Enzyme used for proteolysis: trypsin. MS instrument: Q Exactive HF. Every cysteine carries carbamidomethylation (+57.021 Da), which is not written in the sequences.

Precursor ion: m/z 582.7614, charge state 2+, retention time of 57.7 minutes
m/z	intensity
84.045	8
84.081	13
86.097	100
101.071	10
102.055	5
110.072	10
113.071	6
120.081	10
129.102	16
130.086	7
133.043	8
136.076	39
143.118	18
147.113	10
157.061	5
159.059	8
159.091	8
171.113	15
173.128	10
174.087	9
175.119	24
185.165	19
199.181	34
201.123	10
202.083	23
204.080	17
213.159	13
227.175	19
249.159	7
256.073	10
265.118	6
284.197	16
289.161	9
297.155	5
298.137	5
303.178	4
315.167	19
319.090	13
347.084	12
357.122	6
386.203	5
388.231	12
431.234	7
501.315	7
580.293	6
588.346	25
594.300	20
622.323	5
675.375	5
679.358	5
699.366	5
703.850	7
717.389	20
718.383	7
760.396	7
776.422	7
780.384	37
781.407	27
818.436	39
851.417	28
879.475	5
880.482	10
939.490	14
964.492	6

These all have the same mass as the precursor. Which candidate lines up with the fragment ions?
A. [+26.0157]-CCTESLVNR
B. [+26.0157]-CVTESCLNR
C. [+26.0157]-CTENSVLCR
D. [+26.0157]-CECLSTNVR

Answer: A

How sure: 90%
Assigned peaks: immonium E-H2O (84.045), immonium L/I (86.097), immonium E (102.055), immonium C(cam) (133.043), a1 (159.059), y1 (175.119), y2 (289.161), a2 (319.090), b2 (347.084), y3 (388.231), y4 (501.315), y5 (588.346), y6 (717.389), y7 (818.436)